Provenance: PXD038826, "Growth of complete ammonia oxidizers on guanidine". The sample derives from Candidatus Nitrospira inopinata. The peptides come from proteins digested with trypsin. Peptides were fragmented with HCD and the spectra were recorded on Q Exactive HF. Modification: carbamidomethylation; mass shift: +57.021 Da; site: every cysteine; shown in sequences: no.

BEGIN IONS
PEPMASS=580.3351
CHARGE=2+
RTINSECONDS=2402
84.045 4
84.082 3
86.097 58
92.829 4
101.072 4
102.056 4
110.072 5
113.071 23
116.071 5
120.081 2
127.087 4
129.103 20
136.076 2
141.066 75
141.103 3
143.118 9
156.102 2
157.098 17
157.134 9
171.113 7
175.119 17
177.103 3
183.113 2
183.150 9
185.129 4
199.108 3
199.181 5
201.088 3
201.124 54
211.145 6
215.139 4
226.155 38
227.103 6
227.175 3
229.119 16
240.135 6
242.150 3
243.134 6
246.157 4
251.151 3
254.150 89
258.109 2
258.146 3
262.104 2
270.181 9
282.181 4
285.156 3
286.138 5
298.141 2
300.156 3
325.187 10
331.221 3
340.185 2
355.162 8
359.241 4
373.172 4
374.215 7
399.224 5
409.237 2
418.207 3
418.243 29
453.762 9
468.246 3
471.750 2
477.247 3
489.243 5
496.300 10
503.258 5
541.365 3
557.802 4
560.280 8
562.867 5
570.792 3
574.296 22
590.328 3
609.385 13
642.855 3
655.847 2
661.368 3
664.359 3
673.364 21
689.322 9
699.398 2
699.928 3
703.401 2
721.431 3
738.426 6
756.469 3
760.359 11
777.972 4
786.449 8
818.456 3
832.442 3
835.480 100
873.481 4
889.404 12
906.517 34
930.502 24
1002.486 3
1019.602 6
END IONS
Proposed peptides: {"(+43.01)-PIAPEIHLAR": "80%"}
What each peak is:
175.119 → y1
246.157 → y2
359.241 → y3
496.300 → y4
609.385 → y5
738.426 → y6
835.480 → y7
418.243 → y7^2+
906.517 → y8
453.762 → y8^2+
1019.602 → y9
141.066 → b1
254.150 → b2
325.187 → b3
818.456 → y7-NH3
409.237 → y7-H2O^2+
113.071 → a1
226.155 → a2
157.134 → internal IA-CO
185.129 → internal IA
199.108 → internal PE-CO
215.139 → internal EI-CO
227.103 → internal PE
243.134 → internal EI
251.151 → internal IH
282.181 → internal IAP
298.141 → internal APE
340.185 → internal PEI
477.247 → internal PEIH
590.328 → internal PEIHL
661.368 → internal PEIHLA
84.045 → E-H2O immonium
86.097 → L/I immonium
102.056 → E immonium
110.072 → H immonium